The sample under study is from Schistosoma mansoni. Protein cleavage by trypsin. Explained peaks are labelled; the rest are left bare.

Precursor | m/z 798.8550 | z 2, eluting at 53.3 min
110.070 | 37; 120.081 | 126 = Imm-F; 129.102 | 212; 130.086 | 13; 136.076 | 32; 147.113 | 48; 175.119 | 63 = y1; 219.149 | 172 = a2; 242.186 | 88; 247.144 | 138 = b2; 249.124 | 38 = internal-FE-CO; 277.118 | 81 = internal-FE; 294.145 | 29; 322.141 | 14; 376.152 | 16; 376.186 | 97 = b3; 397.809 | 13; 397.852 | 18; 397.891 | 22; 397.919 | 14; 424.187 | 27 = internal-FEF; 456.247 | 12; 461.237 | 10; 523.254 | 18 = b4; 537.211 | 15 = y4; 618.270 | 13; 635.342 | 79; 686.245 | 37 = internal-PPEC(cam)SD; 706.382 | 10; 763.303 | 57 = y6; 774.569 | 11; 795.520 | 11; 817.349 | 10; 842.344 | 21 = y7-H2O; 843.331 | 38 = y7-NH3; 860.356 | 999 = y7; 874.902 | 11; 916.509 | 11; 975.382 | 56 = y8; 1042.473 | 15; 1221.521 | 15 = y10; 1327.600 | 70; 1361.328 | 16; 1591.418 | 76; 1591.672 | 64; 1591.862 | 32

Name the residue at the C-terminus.
It is arginine (R).

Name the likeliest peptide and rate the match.
VFEFVDPPEC(cam)SDR (confident, 99%)

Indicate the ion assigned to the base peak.
m/z 860.356: y7, the last 7 residues (PPECSDR), charge 1+.

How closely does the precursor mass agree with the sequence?
The m/z calculates to 798.8536, so the error is +1.8 ppm.